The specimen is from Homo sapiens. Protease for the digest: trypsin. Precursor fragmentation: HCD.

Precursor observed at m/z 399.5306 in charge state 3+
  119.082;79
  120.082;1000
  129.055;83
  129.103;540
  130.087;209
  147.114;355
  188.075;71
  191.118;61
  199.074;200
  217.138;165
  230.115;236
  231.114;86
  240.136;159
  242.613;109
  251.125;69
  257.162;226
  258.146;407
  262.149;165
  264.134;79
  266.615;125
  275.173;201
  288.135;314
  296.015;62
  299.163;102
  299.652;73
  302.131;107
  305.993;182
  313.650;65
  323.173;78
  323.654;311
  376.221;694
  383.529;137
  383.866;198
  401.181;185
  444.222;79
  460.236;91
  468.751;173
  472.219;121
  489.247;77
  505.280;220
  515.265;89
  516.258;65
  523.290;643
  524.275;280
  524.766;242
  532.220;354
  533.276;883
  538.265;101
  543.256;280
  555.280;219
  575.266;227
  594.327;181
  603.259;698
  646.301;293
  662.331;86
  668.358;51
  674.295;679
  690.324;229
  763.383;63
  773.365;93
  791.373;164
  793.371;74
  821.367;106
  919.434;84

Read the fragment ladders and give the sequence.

Precursor m/z = 399.5306, charge = 3+, neutral mass = 1195.570 Da.

y series, C-terminal residue first, counted from water plus a proton (19.018):
y1 147.114: +128.096 = K
y2 275.173: +128.059 = Q
y3 376.221: +101.048 = T
y4 523.290: +147.069 = F
y5 594.327: +71.037 = A
Last y ion to MH+: 602.25 = a stretch that the mass alone does not identify

For the b series, read from the N-terminus and start from a proton (1.007):
b? 532.220: +531.213 = a stretch that the mass alone does not identify
b? 603.259: +71.039 = A
b? 674.295: +71.036 = A
b? 821.367: +147.072 = F
MH+ less water exceeds the last b ion by 357.20, corresponding to a stretch that the mass alone does not identify

Result: (531.213 Da)AAFTQK, incomplete where a mass is shown.

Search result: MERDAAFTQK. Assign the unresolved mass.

The gap of 531.213 is MERD, calculated 531.211.
The whole peptide comes to 1195.566 Da, against 1195.570 measured.

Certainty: 99%
Identified fragments:
mz,ion
147.114,y1 +K
275.173,y2 +Q
376.221,y3 +T
523.290,y4 +F
262.149,y4(2+)
594.327,y5 +A
468.751,y8(2+) +RDA
533.276,y9(2+) +E
532.220,b4
266.615,b4(2+)
603.259,b5 +A
302.131,b5(2+)
674.295,b6 +A
821.367,b7 +F
129.103,y1-18
130.087,y1-17
257.162,y2-18
258.146,y2-17
505.280,y4-18
460.236,y8-17(2+)
575.266,a5
646.301,a6
793.371,a7
230.115,int(TQ)
401.181,int(ERD)
472.219,int(ERDA)
120.082,immonium F